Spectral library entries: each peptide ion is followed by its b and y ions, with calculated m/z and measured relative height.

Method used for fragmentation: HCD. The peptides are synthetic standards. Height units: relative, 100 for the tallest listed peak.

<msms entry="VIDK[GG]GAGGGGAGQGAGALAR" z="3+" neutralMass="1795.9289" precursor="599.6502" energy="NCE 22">
<peak_mz>615.357 792.896 487.299 591.797 213.160 800.437 558.336 620.307 499.257 655.826 550.284 614.313 400.722 997.506 698.383 743.416 735.382 849.438 372.212 570.325 359.240 527.767 926.469 1054.528 328.187 521.773 246.156 430.277 436.241 755.405 463.738 464.752 493.262 585.802 684.337 812.426 627.346 719.855 869.448 175.119 308.182 776.397 871.474 928.496 1182.586 279.672 1099.560 1227.619</peak_mz>
<intensity>100 96 50 38 25 25 20 20 17 17 16 16 14 14 12 12 11 10 9 9 8 8 8 8 7 7 6 6 6 6 5 5 5 5 5 5 4 4 4 3 3 2 2 2 2 1 1 1</intensity>
<ion>"y7" "y18++" "y5" "b13++" "b2" "y9" "y6" "b14++" "b11++" "b15++" "y14++" "y16++" "y9++" "b11" "b6" "y8" "y17++" "y19++" "y8++" "b4" "y3" "b12++" "b10" "b12" "b3" "y13++" "y2" "y4" "y10++" "b7" "b10++" "y11++" "y12++" "y15++" "b16++" "b8" "b5" "b17++" "b9" "y1" "y7++" "b18++" "y10" "y11" "b13" "y6++" "y14" "y16"</ion>
</msms>

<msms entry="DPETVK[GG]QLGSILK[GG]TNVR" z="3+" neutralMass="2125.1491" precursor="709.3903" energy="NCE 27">
<peak_mz>844.500 731.416 792.963 489.278 893.021 1101.637 842.497 957.542 422.754 213.087 342.130 443.177 175.119 1044.616 366.212 912.442 551.322 1214.722 388.230 542.246 585.293 819.446 1169.580 479.296 607.864 641.836 976.526 1342.780 522.812 1282.664 274.187 541.777</peak_mz>
<intensity>100 93 75 71 55 45 39 37 36 33 33 29 24 18 17 17 16 16 15 14 12 12 12 11 11 11 11 11 7 7 5 5</intensity>
<ion>"y6" "y5" "y12++" "y4" "y14++" "y9" "y13++" "y15++" "y6++" "b2" "b3" "b4" "y1" "y8" "y5++" "b7" "y9++" "y10" "y3" "b5" "b10++" "b13++" "b10" "y7++" "y10++" "b11++" "b16++" "y11" "y8++" "b11" "y2" "b9++"</ion>
</msms>

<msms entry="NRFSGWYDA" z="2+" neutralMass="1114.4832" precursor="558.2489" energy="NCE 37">
<peak_mz>748.353 562.273 205.082 911.416 271.151 1026.443 505.252 418.220</peak_mz>
<intensity>100 60 51 21 17 13 12 6</intensity>
<ion>"b6" "b5" "y2" "b7" "b2" "b8" "b4" "b3"</ion>
</msms>

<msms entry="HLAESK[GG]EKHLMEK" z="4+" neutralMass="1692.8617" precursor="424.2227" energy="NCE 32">
<peak_mz>251.150 407.196 147.113 520.280 657.339 322.187 276.155 451.230 329.173 457.742 622.327 260.644 393.221 538.262 914.476 722.367 785.434 644.344 392.204 519.272 587.802</peak_mz>
<intensity>100 47 43 39 28 27 26 25 19 15 12 11 11 10 10 7 7 6 5 5 5</intensity>
<ion>"b2" "y3" "y1" "y4" "y5" "b3" "y2" "b4" "y5++" "y7++" "y9++" "y4++" "y6++" "b5" "y7" "y11++" "y6" "b10++" "b9+++" "b8++" "b9++"</ion>
</msms>